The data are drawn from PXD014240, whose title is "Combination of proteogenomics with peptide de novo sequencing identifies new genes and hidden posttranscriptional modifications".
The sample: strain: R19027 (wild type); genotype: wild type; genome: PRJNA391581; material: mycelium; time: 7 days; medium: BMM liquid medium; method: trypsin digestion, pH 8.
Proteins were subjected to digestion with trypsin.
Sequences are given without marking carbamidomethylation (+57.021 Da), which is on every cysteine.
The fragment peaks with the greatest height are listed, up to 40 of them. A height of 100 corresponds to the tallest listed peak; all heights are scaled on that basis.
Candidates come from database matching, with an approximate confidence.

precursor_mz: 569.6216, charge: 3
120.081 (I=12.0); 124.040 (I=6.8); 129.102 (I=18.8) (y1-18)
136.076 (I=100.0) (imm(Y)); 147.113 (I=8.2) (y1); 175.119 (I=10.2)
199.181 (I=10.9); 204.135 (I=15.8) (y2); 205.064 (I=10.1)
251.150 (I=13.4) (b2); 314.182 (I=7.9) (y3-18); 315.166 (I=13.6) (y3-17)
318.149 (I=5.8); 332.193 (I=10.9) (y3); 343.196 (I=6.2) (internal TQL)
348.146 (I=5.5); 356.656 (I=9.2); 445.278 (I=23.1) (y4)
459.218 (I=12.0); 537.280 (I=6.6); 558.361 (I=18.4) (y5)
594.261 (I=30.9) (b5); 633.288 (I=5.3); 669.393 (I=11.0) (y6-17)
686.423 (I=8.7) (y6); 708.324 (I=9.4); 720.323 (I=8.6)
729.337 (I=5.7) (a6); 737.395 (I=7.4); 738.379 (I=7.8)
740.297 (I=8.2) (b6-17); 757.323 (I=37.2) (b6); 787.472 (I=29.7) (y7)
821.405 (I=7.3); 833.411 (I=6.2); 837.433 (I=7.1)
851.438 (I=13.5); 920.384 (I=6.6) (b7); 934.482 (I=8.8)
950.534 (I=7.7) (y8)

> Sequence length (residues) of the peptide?
14 residues long.

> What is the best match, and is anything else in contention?
LHDNNYYTQLLQGK
Estimated confidence: confident, 99%

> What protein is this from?
non-specific serine/threonine protein kinase (SMACR_00830, A0A8S8ZYZ7), residues 372 to 385.

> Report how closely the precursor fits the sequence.
The computed m/z is 569.6214; the error is therefore +0.3 ppm.

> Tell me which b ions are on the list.
b2, b5, b6 and b7.